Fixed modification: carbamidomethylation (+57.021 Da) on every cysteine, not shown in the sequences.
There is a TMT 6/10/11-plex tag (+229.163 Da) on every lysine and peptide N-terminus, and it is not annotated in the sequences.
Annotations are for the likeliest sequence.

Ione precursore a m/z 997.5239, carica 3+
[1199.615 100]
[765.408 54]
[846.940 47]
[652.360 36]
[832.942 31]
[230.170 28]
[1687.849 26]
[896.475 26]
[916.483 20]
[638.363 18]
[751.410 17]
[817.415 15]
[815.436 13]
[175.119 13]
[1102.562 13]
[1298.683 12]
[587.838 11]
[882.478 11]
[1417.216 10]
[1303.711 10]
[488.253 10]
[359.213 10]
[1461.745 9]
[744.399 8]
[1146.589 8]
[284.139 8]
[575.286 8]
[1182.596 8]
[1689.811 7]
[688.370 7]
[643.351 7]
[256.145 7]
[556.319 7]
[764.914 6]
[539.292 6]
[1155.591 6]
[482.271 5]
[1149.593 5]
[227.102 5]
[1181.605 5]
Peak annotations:
| m/z | ion |
|---|---|
| 175.119 | y1 +R |
| 556.319 | y6 |
| 643.351 | y7 +S |
| 744.399 | y8 +T |
| 815.436 | y9 +A |
| 916.483 | y10 +T |
| 1102.562 | y11 +W |
| 1199.615 | y12 +P |
| 1298.683 | y13 +V |
| 1461.745 | y14 +Y |
| 1687.849 | y16 +PE |
| 359.213 | b1 +E |
| 488.253 | b2 +E |
| 575.286 | b3 +S |
| 688.370 | b4 +L |
| 817.415 | b5 +E |
| 587.838 | b6 2+ +K |
| 1303.711 | b7 +E |
| 652.360 | b7 2+ |
| 765.408 | b9 2+ +PE |
| 846.940 | b10 2+ +Y |
| 896.475 | b11 2+ +V |
| 482.271 | y5-NH3 |
| 539.292 | y6-NH3 |
| 1181.605 | y12-H2O |
| 1182.596 | y12-NH3 |
| 227.102 | internal EP |
| 256.145 | internal PW-CO |
| 284.139 | internal PW |
| 230.170 | tag ion |
Best hit: EESLEKEPEYVPWTATSGPGGIR
Match confidence: 99%
Close rivals: none
PTMs: only the fixed ones; Calculated mass: 2989.5439 Da; Mass error: +2.0 ppm; Bond coverage: 17 of 22; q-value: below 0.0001; Source protein: Nuclear pore complex protein Nup133 (NUP133, Q8WUM0); Residues: 753-775; Taxon: Homo sapiens; Precursor neutral mass: 2989.550 Da; Order not shown by the fragments: P8-E9, G18-I22

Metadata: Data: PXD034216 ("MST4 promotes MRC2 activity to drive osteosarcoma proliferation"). The material is from Homo sapiens. The sample: strain: SaOS-2; material: osteosarcoma cells; tmt mix: MST4 overexpression and empty vector control, three replicates each. Protease used: trypsin. Which instrument and fragmentation? Orbitrap Fusion and HCD.